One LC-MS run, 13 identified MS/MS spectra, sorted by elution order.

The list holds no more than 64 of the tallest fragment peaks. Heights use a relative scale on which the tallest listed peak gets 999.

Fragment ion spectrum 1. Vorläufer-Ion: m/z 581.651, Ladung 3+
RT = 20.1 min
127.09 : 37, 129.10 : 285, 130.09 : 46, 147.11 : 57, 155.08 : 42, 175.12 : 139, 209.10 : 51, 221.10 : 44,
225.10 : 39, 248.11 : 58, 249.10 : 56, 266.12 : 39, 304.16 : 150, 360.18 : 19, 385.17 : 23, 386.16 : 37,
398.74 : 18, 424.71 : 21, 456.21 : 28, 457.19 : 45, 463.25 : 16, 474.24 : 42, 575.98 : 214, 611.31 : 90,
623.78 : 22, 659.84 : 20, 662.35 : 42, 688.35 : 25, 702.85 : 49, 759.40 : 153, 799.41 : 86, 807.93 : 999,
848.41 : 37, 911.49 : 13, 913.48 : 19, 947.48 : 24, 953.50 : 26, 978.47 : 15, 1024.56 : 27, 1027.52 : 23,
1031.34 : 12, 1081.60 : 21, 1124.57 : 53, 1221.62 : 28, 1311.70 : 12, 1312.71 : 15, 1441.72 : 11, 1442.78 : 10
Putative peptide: KPLTRAEVGEKTEER (0.99)
Backbone bonds with an ion: 8 of 14
Ion assignments:
- 175.12: y1
- 304.16: y2
- 662.35: y5
- 848.41: y7
- 424.71: y7^2
- 947.48: y8
- 474.24: y8^2
- 702.85: y12^2
- 759.40: y13^2
- 807.93: y14^2
- 398.74: b7^2
- 1081.60: b10
- 799.41: y14-17^2
- 575.98: precursor-17^3

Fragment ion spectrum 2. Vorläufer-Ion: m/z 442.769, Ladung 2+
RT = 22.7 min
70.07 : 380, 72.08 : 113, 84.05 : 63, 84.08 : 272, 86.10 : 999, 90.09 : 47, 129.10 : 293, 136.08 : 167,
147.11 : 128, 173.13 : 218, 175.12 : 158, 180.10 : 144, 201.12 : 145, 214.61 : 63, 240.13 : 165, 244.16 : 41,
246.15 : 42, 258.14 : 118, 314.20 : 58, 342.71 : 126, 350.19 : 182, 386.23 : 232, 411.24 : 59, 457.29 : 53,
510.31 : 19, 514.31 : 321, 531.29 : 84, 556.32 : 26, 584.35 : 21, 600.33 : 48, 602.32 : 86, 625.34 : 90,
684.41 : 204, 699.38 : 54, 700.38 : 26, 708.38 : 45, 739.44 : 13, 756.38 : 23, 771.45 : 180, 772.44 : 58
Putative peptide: LSGLGGPRK (0.99)
Backbone bonds with an ion: 6 of 8
Ion assignments:
- 147.11: y1
- 457.29: y4
- 514.31: y5
- 314.20: y6^2
- 684.41: y7
- 342.71: y7^2
- 771.45: y8
- 386.23: y8^2
- 201.12: b2
- 258.14: b3
- 129.10: y1-18
- 240.13: b3-18
- 173.13: a2
- 70.07: imm. P
- 84.08: imm. K-17
- 86.10: imm. L/I

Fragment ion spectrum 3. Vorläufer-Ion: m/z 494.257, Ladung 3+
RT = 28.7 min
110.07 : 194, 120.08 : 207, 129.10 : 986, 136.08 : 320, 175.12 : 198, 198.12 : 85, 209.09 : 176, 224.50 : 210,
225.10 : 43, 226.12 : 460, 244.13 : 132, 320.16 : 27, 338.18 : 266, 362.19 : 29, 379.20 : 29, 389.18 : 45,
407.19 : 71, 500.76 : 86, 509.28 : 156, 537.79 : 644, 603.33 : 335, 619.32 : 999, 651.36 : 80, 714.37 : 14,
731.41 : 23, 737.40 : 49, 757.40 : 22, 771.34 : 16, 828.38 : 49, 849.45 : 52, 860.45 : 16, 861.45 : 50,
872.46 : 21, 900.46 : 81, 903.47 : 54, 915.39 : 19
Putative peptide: DKYGPPVRTEYR (0.99)
Backbone bonds with an ion: 6 of 11
Ion assignments:
- 175.12: y1
- 338.18: y2
- 509.28: y8^2
- 537.79: y9^2
- 619.32: y10^2
- 244.13: b2
- 407.19: b3
- 379.20: b7^2
- 903.47: y7-17
- 500.76: y8-17^2
- 226.12: b2-18
- 389.18: b3-18
- 136.08: imm. Y

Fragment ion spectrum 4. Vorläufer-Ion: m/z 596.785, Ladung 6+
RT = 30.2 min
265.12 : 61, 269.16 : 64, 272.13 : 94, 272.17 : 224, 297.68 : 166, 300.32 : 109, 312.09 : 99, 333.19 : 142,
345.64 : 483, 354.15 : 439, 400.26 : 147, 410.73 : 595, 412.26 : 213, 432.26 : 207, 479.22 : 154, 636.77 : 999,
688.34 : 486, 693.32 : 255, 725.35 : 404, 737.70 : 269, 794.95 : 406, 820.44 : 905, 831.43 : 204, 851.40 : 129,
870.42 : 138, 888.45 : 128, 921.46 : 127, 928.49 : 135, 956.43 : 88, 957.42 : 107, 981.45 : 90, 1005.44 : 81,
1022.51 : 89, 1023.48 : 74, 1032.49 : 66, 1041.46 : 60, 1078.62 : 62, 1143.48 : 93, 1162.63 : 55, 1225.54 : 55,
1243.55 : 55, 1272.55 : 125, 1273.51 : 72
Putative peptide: DRKPEDSEEGELQTADHRPESFTTPEGHKPR (0.90)
Backbone bonds with an ion: 12 of 30
Ion assignments:
- 272.17: y2
- 400.26: y3
- 269.16: y4^2
- 297.68: y5^2
- 820.44: y7
- 410.73: y7^2
- 888.45: y15^2
- 688.34: y18^3
- 272.13: b2
- 957.42: b8
- 479.22: b8^2
- 1143.48: b10
- 1272.55: b11
- 636.77: b11^2
- 693.32: b12^2
- 1023.48: y18-17^2

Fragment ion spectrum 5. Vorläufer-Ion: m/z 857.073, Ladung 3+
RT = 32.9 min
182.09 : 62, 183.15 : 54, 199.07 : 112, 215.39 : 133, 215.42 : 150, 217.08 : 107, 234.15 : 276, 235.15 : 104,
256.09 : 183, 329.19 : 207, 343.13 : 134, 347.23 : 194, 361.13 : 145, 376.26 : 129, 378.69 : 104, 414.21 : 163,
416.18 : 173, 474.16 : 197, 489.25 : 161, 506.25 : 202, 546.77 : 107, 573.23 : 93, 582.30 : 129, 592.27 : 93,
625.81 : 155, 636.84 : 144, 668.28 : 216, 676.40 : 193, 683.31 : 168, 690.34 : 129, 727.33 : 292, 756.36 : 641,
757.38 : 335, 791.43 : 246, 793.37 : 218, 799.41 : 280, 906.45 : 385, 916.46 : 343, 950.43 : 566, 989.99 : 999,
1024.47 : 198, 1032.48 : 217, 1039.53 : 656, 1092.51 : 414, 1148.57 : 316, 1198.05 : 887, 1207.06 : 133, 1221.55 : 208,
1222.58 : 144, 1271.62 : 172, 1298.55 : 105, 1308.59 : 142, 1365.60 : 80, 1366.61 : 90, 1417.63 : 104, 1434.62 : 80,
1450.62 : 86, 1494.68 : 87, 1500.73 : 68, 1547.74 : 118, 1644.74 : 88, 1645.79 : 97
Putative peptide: GSESMVFETTTKNETVAHEDKTK (0.90)
Backbone bonds with an ion: 8 of 22
Ion assignments:
- 376.26: y3
- 757.38: y6
- 1271.62: y11
- 916.46: y16^2
- 989.99: y17^2
- 1039.53: y18^2
- 1148.57: y20^2
- 361.13: b4
- 506.25: y9-17^2
- 256.09: b3-18
- 343.13: b4-18
- 474.16: b5-18
- 573.23: b6-18

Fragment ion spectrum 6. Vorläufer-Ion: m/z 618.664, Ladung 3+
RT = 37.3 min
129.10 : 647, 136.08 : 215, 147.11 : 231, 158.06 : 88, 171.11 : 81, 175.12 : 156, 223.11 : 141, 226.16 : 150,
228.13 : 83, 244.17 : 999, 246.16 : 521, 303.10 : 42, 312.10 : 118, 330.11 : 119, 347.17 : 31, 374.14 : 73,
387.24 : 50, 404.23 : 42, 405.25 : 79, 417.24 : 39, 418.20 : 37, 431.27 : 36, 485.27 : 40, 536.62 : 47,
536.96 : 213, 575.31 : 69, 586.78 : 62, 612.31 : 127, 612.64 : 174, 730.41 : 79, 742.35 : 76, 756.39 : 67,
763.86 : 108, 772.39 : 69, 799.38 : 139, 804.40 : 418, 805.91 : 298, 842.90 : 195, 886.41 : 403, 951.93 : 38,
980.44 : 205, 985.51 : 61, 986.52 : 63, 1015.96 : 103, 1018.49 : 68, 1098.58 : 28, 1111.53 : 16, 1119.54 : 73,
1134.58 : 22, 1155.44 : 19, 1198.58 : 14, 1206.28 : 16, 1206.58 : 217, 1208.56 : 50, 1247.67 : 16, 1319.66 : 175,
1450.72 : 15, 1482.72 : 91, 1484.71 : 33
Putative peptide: KYISTYINVQERDPK (0.90)
Backbone bonds with an ion: 6 of 14
Ion assignments:
- 147.11: y1
- 244.17: y2
- 772.39: y6
- 985.51: y8
- 1098.58: y9
- 405.25: b3
- 756.39: b6
- 805.91: b13^2
- 129.10: y1-18
- 226.16: y2-18
- 387.24: b3-18
- 136.08: imm. Y
- 986.52: y8+i

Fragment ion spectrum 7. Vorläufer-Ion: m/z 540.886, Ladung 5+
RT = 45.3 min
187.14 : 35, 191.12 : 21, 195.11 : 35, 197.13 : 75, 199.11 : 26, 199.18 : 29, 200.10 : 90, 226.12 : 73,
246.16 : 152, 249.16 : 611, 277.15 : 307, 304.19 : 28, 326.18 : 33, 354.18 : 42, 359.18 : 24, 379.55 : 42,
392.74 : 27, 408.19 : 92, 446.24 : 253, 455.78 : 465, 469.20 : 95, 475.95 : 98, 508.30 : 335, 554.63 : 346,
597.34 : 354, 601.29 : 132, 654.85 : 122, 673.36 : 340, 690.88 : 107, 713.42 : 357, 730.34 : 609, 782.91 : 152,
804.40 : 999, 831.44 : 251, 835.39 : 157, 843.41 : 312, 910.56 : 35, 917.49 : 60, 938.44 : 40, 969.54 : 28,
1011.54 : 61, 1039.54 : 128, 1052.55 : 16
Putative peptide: RESEVELPVPGAGADGPEPGLSKRPR (0.90)
Backbone bonds with an ion: 9 of 25
Ion assignments:
- 910.56: y8
- 455.78: y8^2
- 304.19: y8^3
- 379.55: y10^3
- 597.34: y11^2
- 654.85: y12^2
- 782.91: y16^2
- 831.44: y17^2
- 554.63: y17^3
- 601.29: b5
- 730.34: b6
- 843.41: b7
- 1039.54: b9
- 1011.54: a9
- 200.10: int AGA
- 226.12: int PGA
- 354.18: int PGAGA
- 469.20: int PGAGAD
Probably mixed in: YIMLNPSSR, charge 2, m/z 540.78; its peaks: b2 277.15, b3 408.19, y4 446.24, y6 673.36, y7 804.40, y8 917.49

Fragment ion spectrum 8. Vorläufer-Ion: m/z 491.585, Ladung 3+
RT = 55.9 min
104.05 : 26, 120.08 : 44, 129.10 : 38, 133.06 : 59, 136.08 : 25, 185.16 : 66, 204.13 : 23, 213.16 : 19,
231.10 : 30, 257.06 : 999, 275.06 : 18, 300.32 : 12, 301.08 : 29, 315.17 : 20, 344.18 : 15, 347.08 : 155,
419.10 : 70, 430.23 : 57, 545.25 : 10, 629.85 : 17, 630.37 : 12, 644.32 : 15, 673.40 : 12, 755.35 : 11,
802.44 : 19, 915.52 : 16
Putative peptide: MSNALAIQVDPEGK (0.90)
Backbone bonds with an ion: 4 of 13
Ion assignments:
- 204.13: y2
- 430.23: y4
- 545.25: y5
- 644.32: y6
- 129.10: y1-18
- 315.17: y3-18
- 755.35: y7-17
- 104.05: imm. M

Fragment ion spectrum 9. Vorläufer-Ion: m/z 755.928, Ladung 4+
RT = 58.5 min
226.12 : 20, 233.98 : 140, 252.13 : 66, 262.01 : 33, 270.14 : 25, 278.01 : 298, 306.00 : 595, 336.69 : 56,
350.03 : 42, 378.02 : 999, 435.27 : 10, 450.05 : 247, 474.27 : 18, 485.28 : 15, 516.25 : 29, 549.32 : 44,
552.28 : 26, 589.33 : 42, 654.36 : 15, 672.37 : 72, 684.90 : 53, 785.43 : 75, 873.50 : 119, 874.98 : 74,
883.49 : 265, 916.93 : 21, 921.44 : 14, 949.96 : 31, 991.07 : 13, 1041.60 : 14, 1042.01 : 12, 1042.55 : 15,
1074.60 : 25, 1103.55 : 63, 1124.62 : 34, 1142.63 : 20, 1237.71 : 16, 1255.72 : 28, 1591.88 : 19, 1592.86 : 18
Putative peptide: LAIHNPNLPATLPVNSPTLPPVRYNRR (0.90)
Backbone bonds with an ion: 7 of 26
Ion assignments:
- 684.90: y11^2
- 785.43: y13^2
- 883.49: y15^2
- 589.33: y15^3
- 1074.60: y19^2
- 435.27: b4
- 549.32: b5
- 873.50: b8
- 1142.63: b11
- 1255.72: b12
- 874.98: y15-17^2
- 1124.62: b11-18
- 1237.71: b12-18
- 252.13: int PAT-18
- 270.14: int PAT

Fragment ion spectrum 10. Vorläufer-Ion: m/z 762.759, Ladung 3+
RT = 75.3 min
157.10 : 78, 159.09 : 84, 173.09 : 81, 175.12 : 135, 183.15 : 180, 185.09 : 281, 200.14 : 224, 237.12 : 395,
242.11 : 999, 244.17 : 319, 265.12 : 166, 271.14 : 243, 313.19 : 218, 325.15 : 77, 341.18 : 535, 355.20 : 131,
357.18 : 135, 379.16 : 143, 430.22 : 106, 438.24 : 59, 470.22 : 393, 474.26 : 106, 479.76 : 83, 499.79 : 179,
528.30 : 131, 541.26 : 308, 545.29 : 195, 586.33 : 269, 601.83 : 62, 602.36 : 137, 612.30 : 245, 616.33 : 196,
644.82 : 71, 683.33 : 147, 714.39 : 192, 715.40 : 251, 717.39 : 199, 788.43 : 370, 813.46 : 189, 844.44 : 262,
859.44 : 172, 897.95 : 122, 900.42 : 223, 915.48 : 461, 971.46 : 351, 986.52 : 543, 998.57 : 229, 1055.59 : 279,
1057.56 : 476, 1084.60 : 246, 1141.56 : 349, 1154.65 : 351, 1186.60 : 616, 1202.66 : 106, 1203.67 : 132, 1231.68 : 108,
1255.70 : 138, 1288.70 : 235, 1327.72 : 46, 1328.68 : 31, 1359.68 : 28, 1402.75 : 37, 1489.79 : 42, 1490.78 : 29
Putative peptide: EAGFLRPVTIFGPIADVAREK (0.90)
Backbone bonds with an ion: 6 of 20
Ion assignments:
- 602.36: y5
- 717.39: y6
- 788.43: y7
- 998.57: y9
- 499.79: y9^2
- 1055.59: y10
- 528.30: y10^2
- 1202.66: y11
- 601.83: y11^2
- 1231.68: b11
- 1288.70: b12
- 173.09: a2
- 1203.67: y11+i
Probably mixed in: VGNLGLATSFFNER, charge 2, m/z 762.89; its peaks: b2 157.10, y1 175.12, b3 271.14, y7 900.42, y8 971.46, y10 1141.56

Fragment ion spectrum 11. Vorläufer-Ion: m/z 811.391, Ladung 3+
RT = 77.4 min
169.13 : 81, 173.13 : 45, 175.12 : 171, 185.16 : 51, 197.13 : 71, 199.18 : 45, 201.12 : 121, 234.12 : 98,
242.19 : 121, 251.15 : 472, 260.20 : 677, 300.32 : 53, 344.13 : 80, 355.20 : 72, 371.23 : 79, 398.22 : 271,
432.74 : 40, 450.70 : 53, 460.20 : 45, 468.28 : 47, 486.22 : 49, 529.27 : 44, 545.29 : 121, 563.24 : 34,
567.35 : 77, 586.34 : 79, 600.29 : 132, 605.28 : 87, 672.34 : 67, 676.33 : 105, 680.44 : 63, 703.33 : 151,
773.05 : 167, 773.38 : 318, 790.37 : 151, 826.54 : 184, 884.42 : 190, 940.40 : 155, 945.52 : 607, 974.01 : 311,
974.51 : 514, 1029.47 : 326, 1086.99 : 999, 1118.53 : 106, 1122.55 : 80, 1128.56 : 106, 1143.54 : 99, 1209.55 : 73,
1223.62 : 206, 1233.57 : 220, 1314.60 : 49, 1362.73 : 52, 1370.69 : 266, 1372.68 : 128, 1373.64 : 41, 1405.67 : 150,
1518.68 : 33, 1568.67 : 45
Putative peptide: DIRTGEELGFDYGDRFWDIK (0.90)
Backbone bonds with an ion: 9 of 19
Ion assignments:
- 260.20: y2
- 432.74: y6^2
- 600.29: y9^2
- 1314.60: y10
- 1518.68: y12
- 773.05: y19^3
- 672.34: b6
- 1118.53: b10
- 1233.57: b11
- 1568.67: b14
- 1029.47: b17^2
- 1086.99: b18^2
- 1143.54: b19^2
- 242.19: y2-18
- 201.12: a2
- 605.28: int DRFW
- 773.38: y19^3+i

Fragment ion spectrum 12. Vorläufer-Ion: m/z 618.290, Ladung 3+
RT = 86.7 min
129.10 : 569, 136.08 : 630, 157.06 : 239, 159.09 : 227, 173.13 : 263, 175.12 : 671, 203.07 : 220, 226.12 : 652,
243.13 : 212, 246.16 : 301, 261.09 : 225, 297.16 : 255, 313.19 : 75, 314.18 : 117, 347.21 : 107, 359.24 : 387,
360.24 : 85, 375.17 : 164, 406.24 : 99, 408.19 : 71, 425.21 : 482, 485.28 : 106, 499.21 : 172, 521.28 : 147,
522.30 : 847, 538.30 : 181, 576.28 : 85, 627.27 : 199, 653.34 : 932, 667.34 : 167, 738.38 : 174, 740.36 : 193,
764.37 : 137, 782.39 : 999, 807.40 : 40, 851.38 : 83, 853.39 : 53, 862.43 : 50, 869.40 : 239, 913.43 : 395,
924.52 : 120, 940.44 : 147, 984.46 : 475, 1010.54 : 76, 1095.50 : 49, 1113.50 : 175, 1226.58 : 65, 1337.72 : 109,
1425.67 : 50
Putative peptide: SDPQAQLEAMEMYLAR (0.99)
Backbone bonds with an ion: 13 of 15
Ion assignments:
- 175.12: y1
- 246.16: y2
- 359.24: y3
- 522.30: y4
- 653.34: y5
- 782.39: y6
- 913.43: y7
- 984.46: y8
- 1113.50: y9
- 1226.58: y10
- 1425.67: y12
- 203.07: b2
- 499.21: b5
- 627.27: b6
- 740.36: b7
- 869.40: b8
- 940.44: b9
- 764.37: y6-18
- 1095.50: y9-18
- 851.38: b8-18
- 226.12: int PQ
- 243.13: int LE
- 261.09: int ME
- 297.16: int PQA
- 313.19: int AQL
- 425.21: int PQAQ
- 538.30: int PQAQL
- 667.34: int PQAQLE
- 136.08: imm. Y

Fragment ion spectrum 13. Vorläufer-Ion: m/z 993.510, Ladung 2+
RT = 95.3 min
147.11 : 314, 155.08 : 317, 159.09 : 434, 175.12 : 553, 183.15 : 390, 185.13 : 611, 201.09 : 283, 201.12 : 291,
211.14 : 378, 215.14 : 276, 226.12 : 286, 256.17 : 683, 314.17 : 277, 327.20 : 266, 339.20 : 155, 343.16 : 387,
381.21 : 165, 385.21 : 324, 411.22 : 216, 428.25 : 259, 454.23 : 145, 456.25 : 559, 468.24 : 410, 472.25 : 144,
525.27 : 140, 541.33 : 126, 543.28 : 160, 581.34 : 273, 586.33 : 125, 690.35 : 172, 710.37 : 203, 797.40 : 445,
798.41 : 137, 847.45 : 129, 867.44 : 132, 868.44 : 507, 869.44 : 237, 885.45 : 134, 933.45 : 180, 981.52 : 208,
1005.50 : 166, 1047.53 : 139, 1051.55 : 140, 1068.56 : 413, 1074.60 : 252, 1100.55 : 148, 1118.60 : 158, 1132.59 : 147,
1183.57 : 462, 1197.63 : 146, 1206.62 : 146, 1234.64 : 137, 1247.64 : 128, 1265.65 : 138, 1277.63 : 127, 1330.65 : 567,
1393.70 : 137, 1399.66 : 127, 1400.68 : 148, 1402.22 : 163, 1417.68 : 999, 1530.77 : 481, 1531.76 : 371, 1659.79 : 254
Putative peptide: LAAAELSFDSLASELSFSK (0.99)
Backbone bonds with an ion: 16 of 18
Ion assignments:
- 147.11: y1
- 381.21: y3
- 468.24: y4
- 581.34: y5
- 710.37: y6
- 797.40: y7
- 868.44: y8
- 981.52: y9
- 1068.56: y10
- 1183.57: y11
- 1330.65: y12
- 1417.68: y13
- 1530.77: y14
- 1659.79: y15
- 185.13: b2
- 256.17: b3
- 327.20: b4
- 456.25: b5
- 1399.66: y13-18
- 1100.55: b11-18
- 428.25: a5
- 201.09: int AE
- 201.12: int LS
- 314.17: int AEL
- 343.16: int AAAE
- 385.21: int AAEL

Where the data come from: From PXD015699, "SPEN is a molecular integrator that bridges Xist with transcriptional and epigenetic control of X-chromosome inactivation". Sample source (organism): Mus musculus. Sample conditions: material: nuclear extract; extract: GFP-trap immunoprecipitate. Digestion of the proteins employed trypsin. Instrument and fragmentation method: Q Exactive HF-X, HCD.